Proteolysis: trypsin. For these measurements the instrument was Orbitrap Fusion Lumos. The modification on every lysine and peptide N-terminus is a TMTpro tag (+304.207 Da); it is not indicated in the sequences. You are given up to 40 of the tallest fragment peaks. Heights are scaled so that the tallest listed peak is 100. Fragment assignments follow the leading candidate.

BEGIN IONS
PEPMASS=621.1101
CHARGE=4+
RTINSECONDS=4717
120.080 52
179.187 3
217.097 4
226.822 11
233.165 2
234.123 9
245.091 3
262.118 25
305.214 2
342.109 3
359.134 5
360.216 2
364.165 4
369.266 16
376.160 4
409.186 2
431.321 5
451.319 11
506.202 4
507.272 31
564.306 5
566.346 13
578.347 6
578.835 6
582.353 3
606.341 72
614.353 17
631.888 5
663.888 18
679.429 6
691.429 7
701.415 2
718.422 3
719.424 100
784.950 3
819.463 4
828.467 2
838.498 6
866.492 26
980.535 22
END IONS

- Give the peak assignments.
  y1 +K 451.319, y2 +D 566.346, y3 +L 679.429, b6(2+) 578.835, b7(2+) +A 614.353, b8(2+) +V 663.888, b10(2+) +IE 784.950, b11(2+) +S 828.467, b11-18(2+) 819.463, imm. F 120.080, cleaved tag 305.214

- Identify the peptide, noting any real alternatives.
  KGM[+15.9949]ASGAVIESFLDK
Chance of being right: 99%

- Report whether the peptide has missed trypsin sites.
  The enzyme failed to cut after K1, giving a count of 1.

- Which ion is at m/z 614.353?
  The ion at m/z 614.353 is b7(2+), corresponding to the first 7 residues (KGMASGA), charge 2+.